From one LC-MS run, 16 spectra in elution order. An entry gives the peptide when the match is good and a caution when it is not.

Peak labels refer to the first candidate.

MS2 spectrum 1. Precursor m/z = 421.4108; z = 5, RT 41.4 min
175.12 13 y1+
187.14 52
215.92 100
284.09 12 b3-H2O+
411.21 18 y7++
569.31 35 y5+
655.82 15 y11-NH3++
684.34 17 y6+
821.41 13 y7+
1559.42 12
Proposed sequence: EGDFITIQSYKHDGSLHR
Estimated probability: 60%
Alternatives: n/a

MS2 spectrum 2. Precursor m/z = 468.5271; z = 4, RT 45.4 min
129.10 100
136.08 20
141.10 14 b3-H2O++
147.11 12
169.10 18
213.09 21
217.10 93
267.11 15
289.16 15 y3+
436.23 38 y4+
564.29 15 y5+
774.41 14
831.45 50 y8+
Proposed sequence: LGKLTQSIAKPAVQFGGR
Estimated probability: 60%
Alternatives: n/a

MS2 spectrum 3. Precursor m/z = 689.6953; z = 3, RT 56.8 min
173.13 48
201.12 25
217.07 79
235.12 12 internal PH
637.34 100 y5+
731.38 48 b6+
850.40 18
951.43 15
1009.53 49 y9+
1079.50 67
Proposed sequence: KNM[+15.9949]IEVPMVGTTIPHEVR
Estimated probability: 60%
Alternatives: n/a

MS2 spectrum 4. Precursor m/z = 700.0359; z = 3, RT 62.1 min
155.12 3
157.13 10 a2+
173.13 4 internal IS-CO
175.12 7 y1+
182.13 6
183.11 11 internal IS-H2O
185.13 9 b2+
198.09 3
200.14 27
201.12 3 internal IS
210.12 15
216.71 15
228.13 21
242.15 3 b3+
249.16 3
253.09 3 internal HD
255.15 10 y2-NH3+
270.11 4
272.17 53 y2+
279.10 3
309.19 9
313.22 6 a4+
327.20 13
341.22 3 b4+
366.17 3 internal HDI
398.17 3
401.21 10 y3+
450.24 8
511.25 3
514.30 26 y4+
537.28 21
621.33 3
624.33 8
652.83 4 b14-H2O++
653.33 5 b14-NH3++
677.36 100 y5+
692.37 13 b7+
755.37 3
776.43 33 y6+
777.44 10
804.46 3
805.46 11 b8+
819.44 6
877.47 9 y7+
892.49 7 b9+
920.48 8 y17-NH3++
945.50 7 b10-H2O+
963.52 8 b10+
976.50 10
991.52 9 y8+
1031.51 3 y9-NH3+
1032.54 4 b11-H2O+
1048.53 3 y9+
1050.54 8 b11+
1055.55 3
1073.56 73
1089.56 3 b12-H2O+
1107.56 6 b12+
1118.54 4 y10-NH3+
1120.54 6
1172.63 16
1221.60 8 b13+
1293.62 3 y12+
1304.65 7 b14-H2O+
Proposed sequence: IAGVVHDISASGNTVYIEPR
Estimated probability: 99%
Alternatives: n/a
Likely interfering peptide: QVVPGDQLIMTAK, charge 2, m/z 700.38; its peaks: b2+ 228.13, b3+ 327.20, y4+ 450.24, y7+ 804.46, y10+ 1073.56, y11+ 1172.63

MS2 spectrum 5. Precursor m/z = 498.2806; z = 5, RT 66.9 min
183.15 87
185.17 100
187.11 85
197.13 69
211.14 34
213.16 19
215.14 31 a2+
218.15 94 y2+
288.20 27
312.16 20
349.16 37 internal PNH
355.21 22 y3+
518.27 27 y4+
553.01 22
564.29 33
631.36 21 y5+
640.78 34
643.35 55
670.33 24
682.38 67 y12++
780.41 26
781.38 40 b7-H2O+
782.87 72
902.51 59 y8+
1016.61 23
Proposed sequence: ELQKGNEIVLPNHLGTLLYHAK
Estimated probability: 90%
Alternatives: n/a

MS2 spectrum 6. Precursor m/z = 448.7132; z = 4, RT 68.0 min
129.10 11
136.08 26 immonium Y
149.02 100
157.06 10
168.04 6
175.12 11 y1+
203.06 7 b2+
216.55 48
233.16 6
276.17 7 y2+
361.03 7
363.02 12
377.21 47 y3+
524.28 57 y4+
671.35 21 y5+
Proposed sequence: SDDFHDKYLFFTTR
Estimated probability: 90%
Alternatives: n/a

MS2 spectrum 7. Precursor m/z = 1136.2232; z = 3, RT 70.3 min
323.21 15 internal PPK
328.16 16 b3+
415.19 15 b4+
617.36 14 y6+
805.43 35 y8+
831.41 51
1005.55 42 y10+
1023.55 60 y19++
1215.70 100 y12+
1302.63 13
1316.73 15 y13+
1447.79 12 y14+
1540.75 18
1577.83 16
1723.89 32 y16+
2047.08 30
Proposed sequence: AQQSSSSQSNNNQPPKFEMTPISLSTAQTVAK
Estimated probability: 90%
Alternatives: n/a

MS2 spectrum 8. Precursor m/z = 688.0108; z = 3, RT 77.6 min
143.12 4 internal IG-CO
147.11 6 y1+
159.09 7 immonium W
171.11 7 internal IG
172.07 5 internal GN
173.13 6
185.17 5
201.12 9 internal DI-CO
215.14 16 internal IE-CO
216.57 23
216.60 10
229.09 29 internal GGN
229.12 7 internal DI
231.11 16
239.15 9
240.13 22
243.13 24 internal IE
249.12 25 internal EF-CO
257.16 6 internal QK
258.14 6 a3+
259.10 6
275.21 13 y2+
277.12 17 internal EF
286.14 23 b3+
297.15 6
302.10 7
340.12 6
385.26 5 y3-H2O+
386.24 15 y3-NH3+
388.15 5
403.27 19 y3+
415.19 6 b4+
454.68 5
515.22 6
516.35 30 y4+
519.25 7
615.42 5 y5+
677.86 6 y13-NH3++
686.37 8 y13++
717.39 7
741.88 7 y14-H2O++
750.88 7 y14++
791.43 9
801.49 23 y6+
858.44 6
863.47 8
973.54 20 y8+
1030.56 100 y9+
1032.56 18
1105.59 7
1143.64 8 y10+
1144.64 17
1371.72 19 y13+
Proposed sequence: GDIEFEGGNIGGDWVIQKK
Estimated probability: 99%
Alternatives: n/a

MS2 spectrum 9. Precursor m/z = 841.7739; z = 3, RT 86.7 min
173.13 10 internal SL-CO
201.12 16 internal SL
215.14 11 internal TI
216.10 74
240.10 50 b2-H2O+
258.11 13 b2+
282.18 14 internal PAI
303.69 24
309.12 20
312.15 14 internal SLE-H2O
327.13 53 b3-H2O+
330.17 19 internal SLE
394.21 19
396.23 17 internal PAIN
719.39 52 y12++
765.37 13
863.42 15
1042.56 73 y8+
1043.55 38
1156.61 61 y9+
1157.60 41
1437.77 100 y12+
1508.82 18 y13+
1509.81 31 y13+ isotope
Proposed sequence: EQSLEDTIVAPAINPNQEIWKK
Estimated probability: 60%
Alternatives: n/a

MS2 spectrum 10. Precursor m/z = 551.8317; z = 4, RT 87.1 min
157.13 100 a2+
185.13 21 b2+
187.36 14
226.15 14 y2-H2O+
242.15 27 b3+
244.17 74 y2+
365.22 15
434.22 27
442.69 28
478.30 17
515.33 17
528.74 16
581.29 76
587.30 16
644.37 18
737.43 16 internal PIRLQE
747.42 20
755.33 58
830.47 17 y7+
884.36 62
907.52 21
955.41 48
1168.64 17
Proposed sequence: ALGLPIRLQELGLTKEDIPK
Estimated probability: 60%
Alternatives: n/a

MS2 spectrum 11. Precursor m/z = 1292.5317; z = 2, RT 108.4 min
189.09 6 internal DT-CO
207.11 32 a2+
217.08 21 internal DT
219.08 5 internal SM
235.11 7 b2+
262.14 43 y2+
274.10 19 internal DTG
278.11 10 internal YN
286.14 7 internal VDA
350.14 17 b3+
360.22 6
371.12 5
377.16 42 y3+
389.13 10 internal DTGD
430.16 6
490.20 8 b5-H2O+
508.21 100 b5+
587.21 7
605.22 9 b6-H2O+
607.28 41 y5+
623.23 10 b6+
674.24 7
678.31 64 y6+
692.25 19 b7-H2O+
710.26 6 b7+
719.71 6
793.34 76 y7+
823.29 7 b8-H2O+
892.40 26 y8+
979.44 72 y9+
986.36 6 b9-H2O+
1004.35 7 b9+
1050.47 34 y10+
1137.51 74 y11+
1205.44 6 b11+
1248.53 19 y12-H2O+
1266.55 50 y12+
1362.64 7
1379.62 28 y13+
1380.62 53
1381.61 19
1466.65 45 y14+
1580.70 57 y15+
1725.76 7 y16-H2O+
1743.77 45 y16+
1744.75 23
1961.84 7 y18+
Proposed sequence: SFDTGDSMYNSLESASVDAVMDDK
Estimated probability: 90%
Alternatives: n/a

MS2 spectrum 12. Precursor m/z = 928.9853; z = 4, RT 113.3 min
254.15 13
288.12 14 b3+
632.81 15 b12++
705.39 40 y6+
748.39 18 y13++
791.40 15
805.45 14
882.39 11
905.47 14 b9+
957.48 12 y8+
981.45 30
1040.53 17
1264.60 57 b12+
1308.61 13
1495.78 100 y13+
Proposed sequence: TADVSFKGVTEEVATVADGQVLPITQVHDPVFSQK
Estimated probability: 60%
Alternatives: n/a

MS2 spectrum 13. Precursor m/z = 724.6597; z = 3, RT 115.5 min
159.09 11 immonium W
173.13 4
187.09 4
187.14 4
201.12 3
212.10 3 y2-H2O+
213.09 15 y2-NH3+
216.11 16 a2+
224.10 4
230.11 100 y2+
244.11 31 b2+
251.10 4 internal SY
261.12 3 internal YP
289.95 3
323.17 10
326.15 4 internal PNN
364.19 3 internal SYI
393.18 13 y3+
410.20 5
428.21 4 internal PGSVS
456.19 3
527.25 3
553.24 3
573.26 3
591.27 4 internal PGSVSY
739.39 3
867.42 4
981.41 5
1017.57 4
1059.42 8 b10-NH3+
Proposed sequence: GWFDPNNSGTPGSVSYIYPN
Estimated probability: 60%
Alternatives: n/a

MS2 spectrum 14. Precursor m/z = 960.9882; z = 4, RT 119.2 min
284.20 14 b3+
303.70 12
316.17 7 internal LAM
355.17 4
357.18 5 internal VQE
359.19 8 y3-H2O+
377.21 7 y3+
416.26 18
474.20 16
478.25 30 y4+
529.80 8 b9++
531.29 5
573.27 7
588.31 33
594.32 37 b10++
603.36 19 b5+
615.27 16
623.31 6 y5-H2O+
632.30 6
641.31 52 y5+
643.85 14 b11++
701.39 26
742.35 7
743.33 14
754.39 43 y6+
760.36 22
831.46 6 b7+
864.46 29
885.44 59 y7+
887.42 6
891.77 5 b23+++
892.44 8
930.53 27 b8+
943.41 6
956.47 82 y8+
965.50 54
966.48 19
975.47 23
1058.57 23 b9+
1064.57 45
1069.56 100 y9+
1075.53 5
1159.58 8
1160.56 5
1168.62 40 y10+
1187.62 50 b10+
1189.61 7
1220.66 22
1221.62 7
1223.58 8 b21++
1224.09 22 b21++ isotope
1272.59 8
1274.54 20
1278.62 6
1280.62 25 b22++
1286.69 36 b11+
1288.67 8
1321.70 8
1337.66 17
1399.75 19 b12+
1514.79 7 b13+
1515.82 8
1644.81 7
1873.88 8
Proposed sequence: VLAYRPMVQEVLDENDTKTNENLVLAMIYTETK
Estimated probability: 99%
Alternatives: n/a
Likely interfering peptide: QIENFQPNFDVTETGVVTYIGDGIAR, charge 3, m/z 961.81; its peaks: y4+ 416.26, y5+ 531.29, y6+ 588.31, b5+ 632.30, y7+ 701.39, b6+ 760.36, y8+ 864.46, y9+ 965.50, y10+ 1064.57, y12+ 1220.66

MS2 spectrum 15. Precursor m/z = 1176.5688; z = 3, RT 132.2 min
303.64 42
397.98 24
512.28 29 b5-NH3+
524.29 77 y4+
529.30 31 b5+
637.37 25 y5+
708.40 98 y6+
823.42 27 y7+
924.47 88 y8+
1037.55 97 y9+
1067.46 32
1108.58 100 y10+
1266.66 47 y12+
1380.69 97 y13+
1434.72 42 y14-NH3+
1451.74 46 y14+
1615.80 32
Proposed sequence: STINLFNSM[+15.9949]GDVGGNAATFYANGTALTDALYSVR
Estimated probability: 90%
Alternatives: n/a

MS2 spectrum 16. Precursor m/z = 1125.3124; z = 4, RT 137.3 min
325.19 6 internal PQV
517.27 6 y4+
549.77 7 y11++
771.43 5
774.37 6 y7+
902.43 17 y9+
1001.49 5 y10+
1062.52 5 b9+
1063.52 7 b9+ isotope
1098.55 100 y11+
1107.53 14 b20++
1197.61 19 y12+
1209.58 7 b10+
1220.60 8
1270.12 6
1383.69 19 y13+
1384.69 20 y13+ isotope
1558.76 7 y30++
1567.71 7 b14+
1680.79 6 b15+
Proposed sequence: YTNDRGELIFTAADIKGYANPQVSGYLGVWVPVGAAADQDVR via the M+1 peak
Estimated probability: 90%
Alternatives: n/a

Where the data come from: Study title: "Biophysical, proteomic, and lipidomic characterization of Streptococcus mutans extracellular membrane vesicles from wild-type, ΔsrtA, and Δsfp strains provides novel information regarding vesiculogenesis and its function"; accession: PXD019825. The material is from Streptococcus mutans serotype C. Recorded for this sample: material: cytoplasmic membrane; medium: Terleckyj defined medium; genotype: sfp deletion. Digestion of the proteins employed trypsin. Acquisition instrument: Q Exactive HF.